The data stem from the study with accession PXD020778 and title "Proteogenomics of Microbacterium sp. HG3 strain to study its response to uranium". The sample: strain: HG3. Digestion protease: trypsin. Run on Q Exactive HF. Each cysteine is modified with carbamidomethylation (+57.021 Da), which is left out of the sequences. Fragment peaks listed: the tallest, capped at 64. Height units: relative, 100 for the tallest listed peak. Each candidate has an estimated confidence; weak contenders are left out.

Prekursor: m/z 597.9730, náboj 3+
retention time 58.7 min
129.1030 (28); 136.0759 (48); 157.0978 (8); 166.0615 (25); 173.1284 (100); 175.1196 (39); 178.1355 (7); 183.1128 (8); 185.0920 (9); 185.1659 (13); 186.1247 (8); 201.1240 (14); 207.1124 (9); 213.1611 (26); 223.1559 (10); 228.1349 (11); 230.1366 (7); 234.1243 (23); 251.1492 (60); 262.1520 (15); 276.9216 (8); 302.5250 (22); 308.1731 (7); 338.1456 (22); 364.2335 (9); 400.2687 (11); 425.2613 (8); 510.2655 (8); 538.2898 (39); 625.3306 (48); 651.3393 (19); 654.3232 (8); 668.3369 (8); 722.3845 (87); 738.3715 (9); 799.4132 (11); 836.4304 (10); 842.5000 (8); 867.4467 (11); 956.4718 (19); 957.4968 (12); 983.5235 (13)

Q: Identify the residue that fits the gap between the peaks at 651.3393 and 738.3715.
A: The interval measures 87.0322 and matches serine (S), residue mass 87.0320.

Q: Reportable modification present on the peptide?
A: Yes, it carries deamidation on Q4.

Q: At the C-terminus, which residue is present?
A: Arginine (R).

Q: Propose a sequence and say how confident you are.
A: SIAQ[Deamidated]HISFANPSYLSR (strong)

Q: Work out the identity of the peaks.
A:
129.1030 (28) unknown; 136.0759 (48) Y immonium; 157.0978 (8) internal-PS-CO; 166.0615 (25) unknown; 173.1284 (100) a2; 175.1196 (39) y1; 178.1355 (7) unknown; 183.1128 (8) b2-H2O; 185.0920 (9) internal-PS; 185.1659 (13) unknown; 186.1247 (8) unknown; 201.1240 (14) b2; 207.1124 (9) unknown; 213.1611 (26) unknown; 223.1559 (10) internal-HI-CO; 228.1349 (11) unknown; 230.1366 (7) unknown; 234.1243 (23) unknown; 251.1492 (60) internal-HI; 262.1520 (15) y2; 276.9216 (8) unknown; 302.5250 (22) unknown; 308.1731 (7) unknown; 338.1456 (22) internal-AQ[Deamidated]H; 364.2335 (9) unknown; 400.2687 (11) unknown; 425.2613 (8) unknown; 510.2655 (8) unknown; 538.2898 (39) y4; 625.3306 (48) y5; 651.3393 (19) b6; 654.3232 (8) unknown; 668.3369 (8) unknown; 722.3845 (87) y6; 738.3715 (9) b7; 799.4132 (11) unknown; 836.4304 (10) y7; 842.5000 (8) unknown; 867.4467 (11) b8-H2O; 956.4718 (19) b9; 957.4968 (12) unknown; 983.5235 (13) unknown

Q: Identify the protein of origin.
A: Translation elongation factor Ts (tsf, A0ACD4B1G6, Microbacterium maritypicum), residues 180 to 195.

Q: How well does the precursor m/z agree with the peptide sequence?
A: Referenced to the computed m/z of 597.9723, the error is +1.1 ppm.